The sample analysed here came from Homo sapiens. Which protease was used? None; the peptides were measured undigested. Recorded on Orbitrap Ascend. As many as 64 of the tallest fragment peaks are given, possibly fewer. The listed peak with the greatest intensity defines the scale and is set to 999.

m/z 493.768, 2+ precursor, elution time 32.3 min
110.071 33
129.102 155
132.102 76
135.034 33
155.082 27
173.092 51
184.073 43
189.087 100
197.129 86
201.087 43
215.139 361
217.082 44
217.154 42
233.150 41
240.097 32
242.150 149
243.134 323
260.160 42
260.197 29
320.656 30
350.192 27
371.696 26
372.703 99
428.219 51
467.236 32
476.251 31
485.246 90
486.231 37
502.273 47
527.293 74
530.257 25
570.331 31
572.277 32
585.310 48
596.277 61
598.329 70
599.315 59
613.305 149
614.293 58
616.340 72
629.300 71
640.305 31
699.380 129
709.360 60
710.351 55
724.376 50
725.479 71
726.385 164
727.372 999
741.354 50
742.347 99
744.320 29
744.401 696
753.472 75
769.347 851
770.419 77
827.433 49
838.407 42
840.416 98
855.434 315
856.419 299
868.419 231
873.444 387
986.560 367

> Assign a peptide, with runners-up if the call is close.
LEQRAEQL
Confidence: 0.99

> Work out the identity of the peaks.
{"y_1": 132.102, "y_2": 260.160, "y_5": 616.340, "y_6": 744.401, "y_6²⁺": 372.703, "y_7": 873.444, "b_2": 243.134, "b_4": 527.293, "b_5": 598.329, "b_6": 727.372, "b_7": 855.434, "b_7²⁺": 428.219, "y_2-H2O": 242.150, "y_5-NH3": 599.315, "y_6-H2O": 726.385, "y_7-NH3": 856.419, "b_6-H2O": 709.360, "b_6-NH3": 710.351, "b_7-NH3": 838.407, "a_2": 215.139, "a_6": 699.380, "a_7": 827.433, "internal EQRA": 485.246}
Probably co-isolated: AEREPGEVV (2+, m/z 493.25): b_2 201.087, y_2 217.154, b_4 486.231, b_6 640.305, b_7 769.347, b_8 868.419